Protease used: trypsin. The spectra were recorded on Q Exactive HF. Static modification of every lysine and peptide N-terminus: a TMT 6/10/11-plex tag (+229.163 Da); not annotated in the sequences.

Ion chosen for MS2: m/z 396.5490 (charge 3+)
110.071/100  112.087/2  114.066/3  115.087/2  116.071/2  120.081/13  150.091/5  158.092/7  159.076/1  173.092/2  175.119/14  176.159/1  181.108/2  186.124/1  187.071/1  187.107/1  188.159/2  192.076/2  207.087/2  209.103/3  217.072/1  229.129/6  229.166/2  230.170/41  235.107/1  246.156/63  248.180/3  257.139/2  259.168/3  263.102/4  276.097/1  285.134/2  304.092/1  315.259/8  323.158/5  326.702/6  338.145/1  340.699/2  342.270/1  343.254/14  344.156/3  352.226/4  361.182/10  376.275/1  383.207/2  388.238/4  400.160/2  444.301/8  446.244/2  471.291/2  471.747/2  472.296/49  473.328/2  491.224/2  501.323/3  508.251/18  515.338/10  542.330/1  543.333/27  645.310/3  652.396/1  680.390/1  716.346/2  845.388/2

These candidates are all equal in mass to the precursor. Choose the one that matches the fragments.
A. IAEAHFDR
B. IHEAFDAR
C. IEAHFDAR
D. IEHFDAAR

Answer C: IEAHFDAR. How many b and y ions does each candidate match? 6 for A, 9 for B, 14 for C and 7 for D.

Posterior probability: 99%
Fragment matches: y1 = 175.119; y2 = 246.156; y3 = 361.182; y4 = 508.251; y5 = 645.310; y5++ = 323.158; y6 = 716.346; y7 = 845.388; b1 = 343.254; b2 = 472.296; b3 = 543.333; b4 = 680.390; b4++ = 340.699; b6++ = 471.747; y1-NH3 = 158.092; y2-NH3 = 229.129; y3-NH3 = 344.156; y4-NH3 = 491.224; a1 = 315.259; a2 = 444.301; a3 = 515.338; a4 = 652.396; int. DA-CO = 159.076; int. AH-CO = 181.108; int. DA = 187.071; int. AH = 209.103; int. FD-CO = 235.107; int. HF-CO = 257.139; int. FD = 263.102; int. HF = 285.134; int. EAH = 338.145; int. HFD = 400.160; immonium H = 110.071; immonium R-NH3 = 112.087; immonium F = 120.081; tag ion = 230.170